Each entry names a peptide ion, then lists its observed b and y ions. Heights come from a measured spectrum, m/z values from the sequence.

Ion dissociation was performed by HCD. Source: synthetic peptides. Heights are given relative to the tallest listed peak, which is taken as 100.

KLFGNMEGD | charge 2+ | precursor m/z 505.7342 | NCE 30
134.0448 (79) (y(1)+)
191.0663 (100) (y(2)+)
242.1863 (12) (b(2)+)
320.1089 (6) (y(3)+)
389.2547 (17) (b(3)+)
410.7047 (2) (b(7)++)
446.2762 (5) (b(4)+)
451.1493 (7) (y(4)+)
560.3191 (23) (b(5)+)
691.3596 (40) (b(6)+)
769.2821 (5) (y(7)+)
820.4022 (41) (b(7)+)
877.4236 (11) (b(8)+)

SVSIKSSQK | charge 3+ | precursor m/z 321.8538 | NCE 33
138.0893 (1) (y(2)++)
147.1128 (67) (y(1)+)
187.1077 (24) (b(2)+)
225.1214 (3) (y(4)++)
274.1397 (2) (b(3)+)
275.1714 (38) (y(2)+)
289.1689 (11) (y(5)++)
345.7109 (8) (y(6)++)
362.2034 (32) (y(3)+)
389.2269 (7) (y(7)++)
449.2354 (100) (y(4)+)
577.3304 (100) (y(5)+)
690.4145 (6) (y(6)+)
777.4465 (5) (y(7)+)

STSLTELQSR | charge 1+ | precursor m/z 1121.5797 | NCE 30
175.1190 (58) (y(1)+)
262.1510 (15) (y(2)+)
276.1190 (7) (b(3)+)
389.2031 (11) (b(4)+)
390.2096 (15) (y(3)+)
490.2508 (14) (b(5)+)
503.2936 (100) (y(4)+)
619.2933 (32) (b(6)+)
632.3362 (10) (y(5)+)
732.3774 (19) (b(7)+)
733.3839 (8) (y(6)+)
846.4680 (7) (y(7)+)
860.4360 (9) (b(8)+)
933.5000 (15) (y(8)+)

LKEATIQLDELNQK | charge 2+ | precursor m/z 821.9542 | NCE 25
147.1128 (10) (y(1)+)
242.1863 (60) (b(2)+)
275.1714 (15) (y(2)+)
371.2289 (45) (b(3)+)
389.2143 (35) (y(3)+)
430.2296 (4) (y(7)++)
442.2660 (26) (b(4)+)
502.2984 (23) (y(4)+)
543.3137 (32) (b(5)+)
571.3086 (7) (b(10)++)
631.3409 (40) (y(5)+)
656.3978 (54) (b(6)+)
684.8721 (2) (b(12)++)
701.3646 (2) (y(12)++)
746.3679 (50) (y(6)+)
748.9014 (11) (b(13)++)
765.4121 (55) (y(13)++)
784.4564 (24) (b(7)+)
859.4520 (62) (y(7)+)
897.5404 (23) (b(8)+)
987.5106 (100) (y(8)+)
1012.5673 (27) (b(9)+)
1100.5946 (57) (y(9)+)
1141.6100 (15) (b(10)+)
1201.6423 (60) (y(10)+)
1254.6940 (17) (b(11)+)
1272.6794 (58) (y(11)+)
1368.7369 (12) (b(12)+)
1401.7220 (84) (y(12)+)
1496.7955 (8) (b(13)+)

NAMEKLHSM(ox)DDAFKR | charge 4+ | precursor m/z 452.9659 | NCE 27
175.1190 (38) (y(1)+)
186.0873 (4) (b(2)+)
225.6448 (8) (y(3)++)
261.1634 (57) (y(4)++)
303.2139 (26) (y(2)+)
318.6768 (46) (y(5)++)
374.8381 (10) (y(9)+++)
376.1903 (7) (y(6)++)
412.5328 (10) (y(10)+++)
450.2823 (39) (y(3)+)
493.2240 (100) (y(8)++)
498.2453 (28) (y(12)+++)
521.3195 (29) (y(4)+)
529.7415 (17) (b(9)++)
541.9254 (38) (y(13)+++)
561.7535 (65) (y(9)++)
565.6045 (54) (y(14)+++)
574.2654 (17) (b(5)+)
618.2955 (60) (y(10)++)
636.3464 (21) (y(5)+)
644.7684 (10) (b(11)++)
682.3430 (13) (y(11)++)
687.3494 (8) (b(6)+)
746.8643 (20) (y(12)++)
751.3734 (24) (y(6)+)
812.3845 (10) (y(13)++)
985.4407 (8) (y(8)+)

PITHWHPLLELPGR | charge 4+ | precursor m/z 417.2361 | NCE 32
165.1002 (24) (y(3)++)
175.1190 (72) (y(1)+)
211.1441 (15) (b(2)+)
221.6423 (1) (y(4)++)
232.1404 (21) (y(2)+)
329.1932 (100) (y(3)+)
386.6981 (15) (b(6)++)
435.2245 (13) (b(7)++)
442.2773 (8) (y(4)+)
449.2507 (3) (b(4)+)
491.7665 (32) (b(8)++)
548.3085 (12) (b(9)++)
571.3198 (5) (y(5)+)
612.8298 (9) (b(10)++)
635.3300 (5) (b(5)+)
684.4039 (2) (y(6)+)
772.3889 (26) (b(6)+)
982.5258 (2) (b(8)+)

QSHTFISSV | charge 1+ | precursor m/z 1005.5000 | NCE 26
353.1568 (21) (b(3)+)
454.2045 (31) (b(4)+)
601.2729 (54) (b(5)+)
714.3569 (100) (b(6)+)
790.4094 (44) (y(7)+)
801.3890 (28) (b(7)+)
888.4210 (13) (b(8)+)

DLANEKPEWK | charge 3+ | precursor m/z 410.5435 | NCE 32
147.1128 (30) (y(1)+)
229.1183 (27) (b(2)+)
280.1474 (7) (y(4)++)
300.1554 (2) (b(3)+)
333.1921 (75) (y(2)+)
336.1716 (1) (b(6)++)
344.1949 (3) (y(5)++)
408.7162 (5) (y(6)++)
449.2193 (2) (b(8)++)
462.2347 (8) (y(3)+)
465.7376 (26) (y(7)++)
501.2562 (49) (y(8)++)
559.2875 (100) (y(4)+)
671.3359 (1) (b(6)+)
687.3824 (23) (y(5)+)
816.4250 (24) (y(6)+)
930.4680 (4) (y(7)+)

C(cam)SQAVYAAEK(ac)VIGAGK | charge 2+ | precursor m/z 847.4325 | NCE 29
147.1128 (3) (y(1)+)
204.1343 (14) (y(2)+)
248.0699 (11) (b(2)+)
275.1714 (9) (y(3)+)
332.1928 (33) (y(4)+)
376.1285 (41) (b(3)+)
445.2769 (27) (y(5)+)
447.1656 (57) (b(4)+)
544.3453 (13) (y(6)+)
546.2341 (20) (b(5)+)
709.2974 (5) (b(6)+)
714.4509 (11) (y(7)+)
780.3345 (2) (b(7)+)
843.4935 (15) (y(8)+)
851.3716 (1) (b(8)+)
914.5306 (31) (y(9)+)
980.4142 (1) (b(9)+)
985.5677 (43) (y(10)+)
1148.6310 (100) (y(11)+)
1150.5198 (3) (b(10)+)
1247.6995 (31) (y(12)+)
1249.5881 (1) (b(11)+)
1318.7366 (20) (y(13)+)
1446.7952 (4) (y(14)+)

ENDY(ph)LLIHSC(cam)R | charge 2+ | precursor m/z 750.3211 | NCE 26
175.1190 (6) (y(1)+)
244.0928 (1) (b(2)+)
335.1496 (5) (y(2)+)
359.1198 (2) (b(3)+)
422.1816 (38) (y(3)+)
559.2405 (100) (y(4)+)
571.2648 (17) (y(8)++)
602.1494 (10) (b(4)+)
628.7783 (20) (y(9)++)
672.3246 (49) (y(5)+)
685.7997 (15) (y(10)++)
715.2335 (17) (b(5)+)
785.4087 (34) (y(6)+)
828.3175 (15) (b(6)+)
898.4927 (15) (y(7)+)
941.4016 (8) (b(7)+)
1078.4604 (8) (b(8)+)
1141.5223 (5) (y(8)+)
1256.5493 (5) (y(9)+)

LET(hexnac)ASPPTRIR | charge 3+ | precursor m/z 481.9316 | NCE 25
175.1190 (1) (y(1)+)
243.1339 (20) (b(2)+)
370.2323 (4) (y(6)++)
413.7483 (2) (y(7)++)
449.2669 (2) (y(8)++)
601.3304 (100) (y(9)++)
665.8517 (27) (y(10)++)

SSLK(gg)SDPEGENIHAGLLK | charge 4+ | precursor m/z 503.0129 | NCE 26
147.1128 (4) (y(1)+)
175.0713 (12) (b(2)+)
260.1969 (2) (y(2)+)
265.6503 (3) (b(4)++)
288.1554 (1) (b(3)+)
319.7029 (2) (y(6)++)
366.6798 (7) (b(6)++)
415.2061 (2) (b(7)++)
426.5665 (100) (y(12)+++)
430.3024 (3) (y(4)+)
433.2664 (3) (y(8)++)
464.9088 (2) (y(13)+++)
497.7876 (2) (y(9)++)
501.3395 (5) (y(5)+)
526.2984 (36) (y(10)++)
530.2933 (8) (b(4)+)
574.6321 (16) (y(15)+++)
590.8196 (13) (y(11)++)
612.3268 (24) (y(16)+++)
617.3253 (2) (b(5)+)
638.3984 (7) (y(6)+)
639.3461 (59) (y(12)++)
641.3375 (4) (y(17)+++)
696.8595 (3) (y(13)++)
732.3522 (15) (b(6)+)
740.3755 (6) (y(14)++)
751.4825 (1) (y(7)+)
861.4445 (1) (y(15)++)
865.5254 (2) (y(8)+)
1051.5895 (2) (y(10)+)